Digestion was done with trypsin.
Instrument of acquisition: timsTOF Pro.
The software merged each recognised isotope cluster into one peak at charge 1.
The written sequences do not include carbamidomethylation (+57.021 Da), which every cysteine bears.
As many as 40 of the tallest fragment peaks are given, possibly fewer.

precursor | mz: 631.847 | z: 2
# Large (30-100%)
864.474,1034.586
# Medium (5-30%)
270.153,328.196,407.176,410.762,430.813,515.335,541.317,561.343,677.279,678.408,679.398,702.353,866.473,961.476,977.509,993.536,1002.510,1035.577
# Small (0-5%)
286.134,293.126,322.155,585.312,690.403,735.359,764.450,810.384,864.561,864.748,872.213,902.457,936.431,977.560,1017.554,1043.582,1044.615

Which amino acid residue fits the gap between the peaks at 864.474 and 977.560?
Spacing 113.086 -> leucine or isoleucine (L/I), residue mass 113.084.

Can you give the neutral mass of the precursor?
1261.679 Da, calculated as (m/z − 1.00728) × 2.

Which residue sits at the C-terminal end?
Arginine, symbol R.

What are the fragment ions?
864.474 -> y6 | 1034.586 -> y8 | 678.408 -> y5 | 515.335 -> y4 | 286.134 -> b3 | 977.560 -> y7 | 585.312 -> b5 | 1017.554 -> y8-17

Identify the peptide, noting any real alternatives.
1. DIGIWYNILR (near certain)